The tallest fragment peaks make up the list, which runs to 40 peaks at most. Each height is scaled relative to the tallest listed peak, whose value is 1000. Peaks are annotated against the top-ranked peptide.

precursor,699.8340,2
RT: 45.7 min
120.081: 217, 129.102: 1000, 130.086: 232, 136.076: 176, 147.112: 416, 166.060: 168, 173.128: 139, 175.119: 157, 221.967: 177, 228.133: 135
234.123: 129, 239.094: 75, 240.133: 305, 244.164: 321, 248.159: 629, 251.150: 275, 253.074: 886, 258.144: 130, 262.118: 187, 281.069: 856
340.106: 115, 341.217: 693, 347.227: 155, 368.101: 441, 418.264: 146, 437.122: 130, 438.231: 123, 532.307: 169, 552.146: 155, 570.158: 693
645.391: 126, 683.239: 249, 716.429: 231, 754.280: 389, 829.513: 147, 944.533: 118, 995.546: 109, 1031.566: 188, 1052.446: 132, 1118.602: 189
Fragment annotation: y1 at 147.112 | y2 at 248.159 | y3 at 347.227 | y4 at 418.264 | y5 at 532.307 | y6 at 645.391 | y7 at 716.429 | y8 at 829.513 | y9 at 944.533 | y10 at 1031.566 | y11 at 1118.602 | b2 at 281.069 | b3 at 368.101 | b5 at 570.158 | b6 at 683.239 | b7 at 754.280 | b10 at 1052.446 | y1-H2O at 129.102 | y1-NH3 at 130.086 | b4-H2O at 437.122 | b5-H2O at 552.146 | a2 at 253.074 | a3 at 340.106 | int. LN at 228.133
Best match: C[Pyro-carbamidomethyl]HSSDLALNAVTK 75%

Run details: This one is from Mus musculus. Conditions of this sample: material: male germ cells; fraction: fraction 2. The digesting enzyme was trypsin. MS/MS on Q Exactive HF, fragmentation by HCD.